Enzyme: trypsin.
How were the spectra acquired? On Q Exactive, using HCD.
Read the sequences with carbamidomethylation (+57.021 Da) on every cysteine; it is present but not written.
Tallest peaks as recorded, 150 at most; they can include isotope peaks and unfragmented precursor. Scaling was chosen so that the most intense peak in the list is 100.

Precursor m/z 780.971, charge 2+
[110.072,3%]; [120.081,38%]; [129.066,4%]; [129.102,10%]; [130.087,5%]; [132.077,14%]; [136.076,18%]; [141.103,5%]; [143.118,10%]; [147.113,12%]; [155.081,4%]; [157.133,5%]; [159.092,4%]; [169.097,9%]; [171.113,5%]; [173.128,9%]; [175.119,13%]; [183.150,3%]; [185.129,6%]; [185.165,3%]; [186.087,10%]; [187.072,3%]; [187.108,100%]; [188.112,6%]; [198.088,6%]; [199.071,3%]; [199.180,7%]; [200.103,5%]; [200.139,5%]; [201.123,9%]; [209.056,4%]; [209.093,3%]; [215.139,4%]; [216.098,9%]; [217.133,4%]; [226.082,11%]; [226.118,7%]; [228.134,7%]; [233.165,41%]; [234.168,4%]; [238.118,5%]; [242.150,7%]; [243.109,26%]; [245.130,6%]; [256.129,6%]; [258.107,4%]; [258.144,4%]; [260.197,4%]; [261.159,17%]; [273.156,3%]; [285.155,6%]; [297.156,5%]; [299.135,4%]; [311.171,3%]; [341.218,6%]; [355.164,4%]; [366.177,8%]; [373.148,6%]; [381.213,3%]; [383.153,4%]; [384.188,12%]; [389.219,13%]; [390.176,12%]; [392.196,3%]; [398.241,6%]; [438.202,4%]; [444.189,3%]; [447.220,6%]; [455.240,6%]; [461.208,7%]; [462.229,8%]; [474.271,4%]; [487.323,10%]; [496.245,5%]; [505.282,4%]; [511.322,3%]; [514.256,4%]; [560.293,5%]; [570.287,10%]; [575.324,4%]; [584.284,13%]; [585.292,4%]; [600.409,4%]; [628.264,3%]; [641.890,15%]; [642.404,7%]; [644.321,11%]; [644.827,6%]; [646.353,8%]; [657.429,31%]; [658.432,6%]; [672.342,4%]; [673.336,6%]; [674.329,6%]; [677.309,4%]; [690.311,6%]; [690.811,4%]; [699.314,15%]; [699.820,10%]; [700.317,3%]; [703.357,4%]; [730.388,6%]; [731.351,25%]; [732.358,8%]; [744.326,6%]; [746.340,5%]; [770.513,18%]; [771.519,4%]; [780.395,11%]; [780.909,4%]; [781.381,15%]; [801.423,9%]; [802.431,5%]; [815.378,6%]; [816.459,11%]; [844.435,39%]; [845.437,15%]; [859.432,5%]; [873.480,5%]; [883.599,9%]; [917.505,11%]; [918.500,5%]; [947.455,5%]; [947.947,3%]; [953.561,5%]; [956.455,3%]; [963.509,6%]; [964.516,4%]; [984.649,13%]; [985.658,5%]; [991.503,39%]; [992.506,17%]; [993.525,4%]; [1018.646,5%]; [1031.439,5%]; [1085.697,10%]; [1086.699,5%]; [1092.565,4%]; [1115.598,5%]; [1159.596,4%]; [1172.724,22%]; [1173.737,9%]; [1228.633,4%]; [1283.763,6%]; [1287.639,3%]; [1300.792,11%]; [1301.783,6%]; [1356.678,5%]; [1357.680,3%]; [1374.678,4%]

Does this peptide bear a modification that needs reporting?
No modifications to list.

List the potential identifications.
FIQSTTLLGINLIK
Estimated confidence: 0.99
Alternatives: none

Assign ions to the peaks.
{"233.165": "a2+", "120.081": "Imm-F", "657.429": "y6+", "1172.724": "y11+", "770.513": "y7+", "261.159": "b2+", "641.890": "y12-H2O++", "984.649": "y9+", "389.219": "b3+", "147.113": "y1+", "1300.792": "y12+", "487.323": "y4+", "129.102": "y1-H2O+", "1085.697": "y10+", "883.599": "y8+", "1173.737": "y11+ isotope", "658.432": "y6+ isotope", "285.155": "int GIN", "398.241": "int LGIN", "341.218": "int INL", "1283.763": "y12-NH3+", "985.658": "y9+ isotope", "130.087": "y1-NH3+", "1086.699": "y10+ isotope", "771.519": "y7+ isotope", "234.168": "a2+ isotope", "260.197": "y2+", "600.409": "y5+"}

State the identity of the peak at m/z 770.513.
Peak m/z 770.513 -> y7+: the last 7 residues (LGINLIK), charge 1+.